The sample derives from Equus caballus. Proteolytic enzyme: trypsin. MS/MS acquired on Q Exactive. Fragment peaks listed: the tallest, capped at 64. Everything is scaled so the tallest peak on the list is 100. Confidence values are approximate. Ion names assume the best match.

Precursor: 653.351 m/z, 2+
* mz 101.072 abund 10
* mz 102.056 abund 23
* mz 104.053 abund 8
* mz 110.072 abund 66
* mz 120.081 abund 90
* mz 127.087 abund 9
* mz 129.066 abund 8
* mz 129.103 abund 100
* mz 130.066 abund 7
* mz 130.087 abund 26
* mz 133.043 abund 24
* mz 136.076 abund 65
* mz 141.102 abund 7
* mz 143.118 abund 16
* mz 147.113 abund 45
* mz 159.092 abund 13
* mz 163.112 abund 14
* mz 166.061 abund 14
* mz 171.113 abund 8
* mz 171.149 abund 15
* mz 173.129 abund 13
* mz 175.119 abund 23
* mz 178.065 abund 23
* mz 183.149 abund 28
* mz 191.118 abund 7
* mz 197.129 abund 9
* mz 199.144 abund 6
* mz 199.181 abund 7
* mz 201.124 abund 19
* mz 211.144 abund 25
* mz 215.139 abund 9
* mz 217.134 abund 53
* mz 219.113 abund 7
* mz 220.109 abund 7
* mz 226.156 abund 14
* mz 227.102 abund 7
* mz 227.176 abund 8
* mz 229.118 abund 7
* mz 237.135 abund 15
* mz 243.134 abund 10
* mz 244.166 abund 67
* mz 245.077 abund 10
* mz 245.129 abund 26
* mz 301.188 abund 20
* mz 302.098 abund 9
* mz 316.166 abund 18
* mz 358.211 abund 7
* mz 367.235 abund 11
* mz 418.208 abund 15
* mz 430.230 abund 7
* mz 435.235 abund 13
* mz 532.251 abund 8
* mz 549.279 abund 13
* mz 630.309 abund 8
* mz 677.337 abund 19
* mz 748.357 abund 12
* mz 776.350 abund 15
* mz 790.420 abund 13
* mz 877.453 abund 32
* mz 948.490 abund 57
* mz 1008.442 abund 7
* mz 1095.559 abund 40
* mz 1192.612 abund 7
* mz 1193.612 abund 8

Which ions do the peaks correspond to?
120.081 (immonium F), 136.076 (immonium Y), 948.490 (y8), 1095.559 (y9), 877.453 (y7), 183.149 (a2), 211.144 (b2), 175.119 (y1), 677.337 (y5), 316.166 (internal-PFA), 418.208 (y3-NH3), 790.420 (y6), 435.235 (y3), 549.279 (y4), 101.072 (immonium Q), 532.251 (y4-NH3), 1193.612 (y10 isotope), 1192.612 (y10), 358.211 (b3), 430.230 (y7-H2O++)

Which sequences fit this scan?
LPFASLQNPYR
Confidence: 99%
Alternative assignments: nothing close

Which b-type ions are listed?
b2 and b3.

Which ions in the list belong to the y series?
y1, y3, y4, y5, y6, y7, y8, y9 and y10.

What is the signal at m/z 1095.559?
It is y9 at m/z 1095.559: the last 9 residues (FASLQNPYR), charge 1+.